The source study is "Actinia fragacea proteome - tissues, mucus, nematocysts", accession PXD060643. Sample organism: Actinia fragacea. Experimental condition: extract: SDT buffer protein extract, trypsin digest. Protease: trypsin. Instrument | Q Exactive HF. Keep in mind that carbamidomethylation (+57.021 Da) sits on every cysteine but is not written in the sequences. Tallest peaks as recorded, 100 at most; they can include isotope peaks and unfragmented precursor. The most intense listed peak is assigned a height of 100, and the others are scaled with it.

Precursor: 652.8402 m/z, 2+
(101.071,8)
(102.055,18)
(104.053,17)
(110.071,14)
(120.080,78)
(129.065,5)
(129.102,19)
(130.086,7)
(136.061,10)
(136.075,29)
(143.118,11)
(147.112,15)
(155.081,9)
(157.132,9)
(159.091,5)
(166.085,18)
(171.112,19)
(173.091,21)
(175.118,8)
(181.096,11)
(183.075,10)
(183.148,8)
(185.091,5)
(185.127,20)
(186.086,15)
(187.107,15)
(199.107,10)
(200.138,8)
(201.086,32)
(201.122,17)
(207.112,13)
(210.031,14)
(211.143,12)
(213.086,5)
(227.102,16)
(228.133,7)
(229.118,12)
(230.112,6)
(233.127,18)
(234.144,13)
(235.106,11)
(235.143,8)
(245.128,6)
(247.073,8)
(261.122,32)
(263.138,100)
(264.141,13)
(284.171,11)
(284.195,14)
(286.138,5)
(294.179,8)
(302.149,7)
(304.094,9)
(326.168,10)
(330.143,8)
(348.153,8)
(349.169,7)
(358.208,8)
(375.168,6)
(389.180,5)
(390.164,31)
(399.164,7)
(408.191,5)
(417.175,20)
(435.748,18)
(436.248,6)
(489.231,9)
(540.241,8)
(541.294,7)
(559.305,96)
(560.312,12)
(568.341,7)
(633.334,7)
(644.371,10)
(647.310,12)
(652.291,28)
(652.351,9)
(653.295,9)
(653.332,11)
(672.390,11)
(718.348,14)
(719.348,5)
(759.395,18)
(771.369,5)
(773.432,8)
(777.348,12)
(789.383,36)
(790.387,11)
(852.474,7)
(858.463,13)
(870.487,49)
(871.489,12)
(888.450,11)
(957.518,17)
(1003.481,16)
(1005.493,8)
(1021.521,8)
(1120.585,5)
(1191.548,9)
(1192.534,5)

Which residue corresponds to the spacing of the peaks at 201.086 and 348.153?
Gap: 147.067 | Match: phenylalanine (F) | Residue mass: 147.068

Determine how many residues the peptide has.
Length: 12 residues.

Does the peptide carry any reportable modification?
No reportable modification.

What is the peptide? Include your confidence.
EAFSPTIPLDSK
Estimated confidence: 0.99

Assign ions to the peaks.
147.112 = y1, 234.144 = y2, 349.169 = y3, 559.305 = y5, 672.390 = y6, 773.432 = y7, 870.487 = y8, 435.748 = y8++, 957.518 = y9, 201.086 = b2, 348.153 = b3, 129.102 = y1-H2O, 130.086 = y1-NH3, 541.294 = y5-H2O, 852.474 = y8-H2O, 183.075 = b2-H2O, 330.143 = b3-H2O, 417.175 = b4-H2O, 102.055 = a1, 173.091 = a2, 286.138 = internal-SPT, 326.168 = internal-PLD, 120.080 = immonium F, 436.248 = y8++ 13C, 560.312 = y5 13C, 871.489 = y8 13C

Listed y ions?
y1, y2, y3, y5, y6, y7, y8 and y9.

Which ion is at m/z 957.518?
You are looking at y9 at m/z 957.518, which corresponds to the last 9 residues (SPTIPLDSK), charge 1+.